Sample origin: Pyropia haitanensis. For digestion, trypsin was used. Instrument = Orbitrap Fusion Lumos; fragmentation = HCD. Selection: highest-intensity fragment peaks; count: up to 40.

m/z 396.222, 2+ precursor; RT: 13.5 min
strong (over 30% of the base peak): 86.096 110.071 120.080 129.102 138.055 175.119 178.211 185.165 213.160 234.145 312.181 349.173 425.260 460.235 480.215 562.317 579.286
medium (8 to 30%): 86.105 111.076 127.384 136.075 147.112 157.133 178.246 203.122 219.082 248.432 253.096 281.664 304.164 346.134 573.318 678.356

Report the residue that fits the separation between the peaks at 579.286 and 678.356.
Here the gap is 99.070, a match for valine (V) with its residue mass of 99.068.

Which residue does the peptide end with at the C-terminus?
Lysine, K.

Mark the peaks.
imm. L/I 86.096
y(1)-H2O 129.102
y(1) 147.112
a(2) 185.165
b(2) 213.160
y(2) 234.145
y(3) 349.173
b(4)-H2O 425.260
y(4) 480.215
y(5) 579.286
y(6) 678.356

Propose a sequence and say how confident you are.
* IVVMDSK 0.99

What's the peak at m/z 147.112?
That's y(1) at m/z 147.112, in other words the last residue (K), charge 1+.